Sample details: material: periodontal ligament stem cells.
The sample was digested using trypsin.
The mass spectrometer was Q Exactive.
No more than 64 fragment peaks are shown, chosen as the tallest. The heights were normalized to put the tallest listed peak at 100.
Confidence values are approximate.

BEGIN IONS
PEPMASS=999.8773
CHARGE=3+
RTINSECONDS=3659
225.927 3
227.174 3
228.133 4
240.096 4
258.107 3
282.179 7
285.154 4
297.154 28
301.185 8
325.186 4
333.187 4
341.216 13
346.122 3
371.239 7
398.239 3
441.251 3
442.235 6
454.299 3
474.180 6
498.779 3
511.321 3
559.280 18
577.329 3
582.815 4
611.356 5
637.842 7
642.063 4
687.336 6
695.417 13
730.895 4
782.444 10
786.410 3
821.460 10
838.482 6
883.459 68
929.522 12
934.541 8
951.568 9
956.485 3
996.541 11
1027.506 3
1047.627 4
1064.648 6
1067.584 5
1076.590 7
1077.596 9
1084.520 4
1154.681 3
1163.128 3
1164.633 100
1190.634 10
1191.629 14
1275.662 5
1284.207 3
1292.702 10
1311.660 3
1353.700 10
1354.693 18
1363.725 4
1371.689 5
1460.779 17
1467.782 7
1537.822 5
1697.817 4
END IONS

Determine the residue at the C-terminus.
It is arginine (R).

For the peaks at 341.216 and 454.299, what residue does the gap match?
The spacing comes out at 113.083. That corresponds to leucine or isoleucine (L/I), residue mass 113.084.

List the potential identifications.
IINLGPVMLISEEQPAQPALPVQPEGTR (confidence 0.99)

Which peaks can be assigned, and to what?
y3 333.187; y5 559.280; y6 687.336; y7 786.410; y8 883.459; y8(2+) 442.235; y9 996.541; y9(2+) 498.779; y10 1067.584; y11 1164.633; y11(2+) 582.815; y12 1292.702; y13 1363.725; y14 1460.779; y14(2+) 730.895; b2 227.174; b3 341.216; b4 454.299; b5 511.321; b8 838.482; b9 951.568; b10 1064.648; b14 1537.822; y12-NH3 1275.662; y12-H2O(2+) 637.842; b8-NH3 821.460; b9-NH3 934.541; b10-NH3 1047.627; int(IN) 228.133; int(EQ-H2O) 240.096; int(EQ) 258.107; int(PAL) 282.179; int(NLG) 285.154; int(QPA) 297.154; int(PVQ) 325.186; int(SEE) 346.122; int(INLG) 398.239; int(PVML) 441.251; int(SEEQ) 474.180
Probable co-eluting peptide: ATENDIYNFFSPLNPVR (2+, m/z 998.99): y3 371.239; y6 695.417; y7 782.444; y8 929.522; y9 1076.590